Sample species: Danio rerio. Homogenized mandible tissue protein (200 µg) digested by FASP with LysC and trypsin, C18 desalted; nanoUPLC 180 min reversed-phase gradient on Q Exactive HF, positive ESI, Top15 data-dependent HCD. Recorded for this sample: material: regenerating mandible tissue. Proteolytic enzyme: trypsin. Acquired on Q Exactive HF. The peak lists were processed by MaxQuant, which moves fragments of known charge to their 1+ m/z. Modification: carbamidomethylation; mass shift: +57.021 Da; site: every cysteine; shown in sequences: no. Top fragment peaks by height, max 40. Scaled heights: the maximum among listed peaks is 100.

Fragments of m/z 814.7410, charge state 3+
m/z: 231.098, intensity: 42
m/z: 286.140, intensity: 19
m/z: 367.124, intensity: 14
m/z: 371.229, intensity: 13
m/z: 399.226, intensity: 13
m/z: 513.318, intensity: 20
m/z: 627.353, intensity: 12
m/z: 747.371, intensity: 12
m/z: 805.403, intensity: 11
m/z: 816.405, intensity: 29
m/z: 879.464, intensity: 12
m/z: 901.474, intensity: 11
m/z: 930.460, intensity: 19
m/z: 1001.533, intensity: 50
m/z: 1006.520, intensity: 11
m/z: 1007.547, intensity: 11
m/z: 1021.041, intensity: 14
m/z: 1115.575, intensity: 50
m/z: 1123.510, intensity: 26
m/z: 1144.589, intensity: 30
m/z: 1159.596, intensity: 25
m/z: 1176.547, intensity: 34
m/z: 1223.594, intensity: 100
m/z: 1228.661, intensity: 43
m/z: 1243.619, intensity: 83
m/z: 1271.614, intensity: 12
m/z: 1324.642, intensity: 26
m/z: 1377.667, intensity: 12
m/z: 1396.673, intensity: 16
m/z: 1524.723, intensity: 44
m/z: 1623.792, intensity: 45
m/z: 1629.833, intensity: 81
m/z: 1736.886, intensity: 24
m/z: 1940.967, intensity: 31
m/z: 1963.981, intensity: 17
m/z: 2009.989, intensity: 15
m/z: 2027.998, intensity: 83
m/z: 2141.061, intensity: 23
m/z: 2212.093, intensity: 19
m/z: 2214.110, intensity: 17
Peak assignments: 513.318 y4; 627.353 y5; 1223.594 y11; 1324.642 y12; 1524.723 y14; 1623.792 y15; 1736.886 y16; 1940.967 y18; 2027.998 y19; 2141.061 y20; 231.098 b2; 1159.596 y11-CH4SO; 1377.667 y13-H2O; 2009.989 y19-H2O
Assignment: TEAISGFLVEATPTM[Oxidation]GGHNPIQR [very strong, 99%]
Modified residues: oxidation on M15; Formula: C105H168N30O35S; Matched intensity: 43%; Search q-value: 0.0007; Taxon: Danio rerio